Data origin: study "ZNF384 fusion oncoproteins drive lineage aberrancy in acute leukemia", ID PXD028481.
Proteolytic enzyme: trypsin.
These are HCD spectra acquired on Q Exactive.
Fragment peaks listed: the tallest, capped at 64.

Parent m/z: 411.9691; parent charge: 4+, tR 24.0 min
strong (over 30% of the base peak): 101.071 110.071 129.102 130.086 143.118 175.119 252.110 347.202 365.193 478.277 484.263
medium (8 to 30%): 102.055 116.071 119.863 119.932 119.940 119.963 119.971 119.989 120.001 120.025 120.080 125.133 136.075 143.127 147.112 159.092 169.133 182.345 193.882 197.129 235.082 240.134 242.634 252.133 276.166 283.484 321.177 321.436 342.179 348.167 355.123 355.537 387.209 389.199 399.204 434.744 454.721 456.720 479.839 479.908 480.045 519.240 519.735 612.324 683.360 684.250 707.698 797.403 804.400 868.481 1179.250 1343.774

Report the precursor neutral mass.
Using (m/z − 1.00728) × 4, the mass is 1643.847 Da.

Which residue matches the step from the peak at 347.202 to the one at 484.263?
A gap of 137.061 fits histidine (H), residue mass 137.059.

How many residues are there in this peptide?
Residue count: 14.

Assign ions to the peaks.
{"y1": 175.119, "y2": 276.166, "y3": 347.202, "y4": 484.263, "y4++": 242.634, "y5": 612.324, "y6": 683.360, "y6++": 342.179, "y7": 797.403, "y7++": 399.204, "b2": 252.110, "b3": 365.193, "b4": 478.277, "y8-H2O++": 454.721, "y9-NH3++": 519.240, "b2-NH3": 235.082, "b3-NH3": 348.167, "imm. Q": 101.071, "imm. E": 102.055, "imm. H": 110.071}

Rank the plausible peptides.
{"NHIILQENAQHATR": "99%"}

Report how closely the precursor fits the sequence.
Using the theoretical m/z of 411.9696, one obtains an error of -1.2 ppm.

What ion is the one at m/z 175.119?
For m/z 175.119, the assignment is y1: the last residue (R), charge 1+.